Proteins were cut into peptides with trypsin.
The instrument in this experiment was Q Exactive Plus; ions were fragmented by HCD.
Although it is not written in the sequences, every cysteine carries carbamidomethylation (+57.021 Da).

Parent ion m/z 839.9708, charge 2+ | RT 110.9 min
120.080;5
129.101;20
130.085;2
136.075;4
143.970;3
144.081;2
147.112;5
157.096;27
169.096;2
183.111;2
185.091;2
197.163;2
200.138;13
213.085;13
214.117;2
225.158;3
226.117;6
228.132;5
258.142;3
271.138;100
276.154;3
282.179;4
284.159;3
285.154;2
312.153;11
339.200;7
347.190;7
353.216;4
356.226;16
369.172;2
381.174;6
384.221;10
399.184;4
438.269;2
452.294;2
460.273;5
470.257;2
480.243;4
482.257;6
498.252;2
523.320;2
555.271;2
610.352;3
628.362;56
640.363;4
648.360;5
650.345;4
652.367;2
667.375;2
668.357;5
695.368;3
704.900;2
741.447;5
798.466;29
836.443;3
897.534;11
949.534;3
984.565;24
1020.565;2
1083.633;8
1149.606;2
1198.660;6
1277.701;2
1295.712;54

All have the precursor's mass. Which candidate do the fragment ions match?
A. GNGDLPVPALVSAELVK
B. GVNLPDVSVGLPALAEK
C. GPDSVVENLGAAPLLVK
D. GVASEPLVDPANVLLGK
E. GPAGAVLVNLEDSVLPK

B - GVNLPDVSVGLPALAEK. Matches (b and y ions) = 1 for A, 18 for B, 2 for C, 3 for D and 2 for E.

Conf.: firm
Ions assigned: 147.112 is y1, 276.154 is y2, 347.190 is y3, 460.273 is y4, 628.362 is y6, 741.447 is y7, 798.466 is y8, 897.534 is y9, 984.565 is y10, 1083.633 is y11, 1198.660 is y12, 1295.712 is y13, 648.360 is y13^2, 704.900 is y14^2, 157.096 is b2, 271.138 is b3, 384.221 is b4, 695.368 is b7, 130.085 is y1-17, 258.142 is y2-18, 610.352 is y6-18, 1277.701 is y13-18, 129.101 is a2, 356.226 is a4, 667.375 is a7, 169.096 is int. PA, 185.091 is int. PD-28, 200.138 is int. NL-28, 213.085 is int. PD, 214.117 is int. VN, 228.132 is int. NL, 282.179 is int. LPA, 312.153 is int. PDV, 339.200 is int. GLPA, 353.216 is int. PALA, 399.184 is int. PDVS, 482.257 is int. PALAE, 498.252 is int. PDVSV, 555.271 is int. PDVSVG